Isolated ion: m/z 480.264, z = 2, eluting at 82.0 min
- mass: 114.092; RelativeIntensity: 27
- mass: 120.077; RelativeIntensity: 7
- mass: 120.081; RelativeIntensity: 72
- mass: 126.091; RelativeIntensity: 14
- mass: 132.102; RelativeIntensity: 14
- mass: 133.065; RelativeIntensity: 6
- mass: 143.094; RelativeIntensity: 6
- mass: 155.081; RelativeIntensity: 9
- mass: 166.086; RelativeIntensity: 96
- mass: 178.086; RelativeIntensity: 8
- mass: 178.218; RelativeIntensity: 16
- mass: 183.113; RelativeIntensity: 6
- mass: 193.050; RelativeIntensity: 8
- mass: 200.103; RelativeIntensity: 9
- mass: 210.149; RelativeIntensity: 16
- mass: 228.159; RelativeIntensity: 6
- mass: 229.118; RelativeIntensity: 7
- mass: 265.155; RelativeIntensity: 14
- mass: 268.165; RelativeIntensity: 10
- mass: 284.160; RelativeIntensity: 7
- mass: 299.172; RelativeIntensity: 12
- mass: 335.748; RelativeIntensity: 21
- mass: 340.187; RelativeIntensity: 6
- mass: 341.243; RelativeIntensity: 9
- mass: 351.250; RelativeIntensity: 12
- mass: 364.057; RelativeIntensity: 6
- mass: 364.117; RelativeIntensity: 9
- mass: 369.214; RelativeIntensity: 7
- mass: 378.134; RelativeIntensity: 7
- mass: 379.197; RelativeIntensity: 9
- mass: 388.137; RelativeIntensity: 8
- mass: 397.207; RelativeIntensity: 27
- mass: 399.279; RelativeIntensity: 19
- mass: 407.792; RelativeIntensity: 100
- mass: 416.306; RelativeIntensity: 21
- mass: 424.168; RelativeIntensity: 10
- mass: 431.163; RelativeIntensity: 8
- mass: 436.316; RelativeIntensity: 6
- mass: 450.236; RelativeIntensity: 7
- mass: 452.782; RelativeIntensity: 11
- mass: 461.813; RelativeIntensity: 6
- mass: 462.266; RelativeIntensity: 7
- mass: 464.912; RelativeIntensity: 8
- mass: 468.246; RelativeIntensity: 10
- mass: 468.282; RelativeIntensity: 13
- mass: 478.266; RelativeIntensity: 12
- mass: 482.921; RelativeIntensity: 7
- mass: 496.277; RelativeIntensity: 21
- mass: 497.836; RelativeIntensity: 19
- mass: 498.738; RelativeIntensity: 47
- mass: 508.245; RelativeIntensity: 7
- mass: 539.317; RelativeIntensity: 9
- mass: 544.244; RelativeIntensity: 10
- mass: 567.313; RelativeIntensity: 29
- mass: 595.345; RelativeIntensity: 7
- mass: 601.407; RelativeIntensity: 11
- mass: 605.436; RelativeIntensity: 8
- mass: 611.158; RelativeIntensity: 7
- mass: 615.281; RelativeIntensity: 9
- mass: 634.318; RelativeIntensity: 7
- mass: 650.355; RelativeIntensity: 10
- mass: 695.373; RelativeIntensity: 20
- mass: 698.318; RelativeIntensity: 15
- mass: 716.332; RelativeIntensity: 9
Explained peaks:
- y1 +F, 166.086
- y2 +V, 265.155
- b2 +GP, 155.081
- b3 +L, 268.165
- b4 +E, 397.207
- b5 +V, 496.277
- b6 +A, 567.313
- b7 +Q, 695.373
- b4-H2O, 379.197
- b5-H2O, 478.266
- a4, 369.214
- a5, 468.282
- a6, 539.317
- int VAQ, 299.172
- int PLE, 340.187
- imm(F), 120.081
Candidates:
1. GPLEVAQVF - 0.99
Formula: C45H70N10O13; Theoretical neutral mass: 958.5124 Da; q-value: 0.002; Observed mass: 958.513 Da; Order not fixed by the main ion series: G1-P2

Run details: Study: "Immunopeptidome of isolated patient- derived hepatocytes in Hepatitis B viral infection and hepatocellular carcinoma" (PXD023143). This sample is of Homo sapiens origin. Sample conditions: extract: HLA-I bound peptides (immunoprecipitation). No enzymatic digestion preceded the measurement of these peptides. Measured on Orbitrap Fusion Lumos (HCD).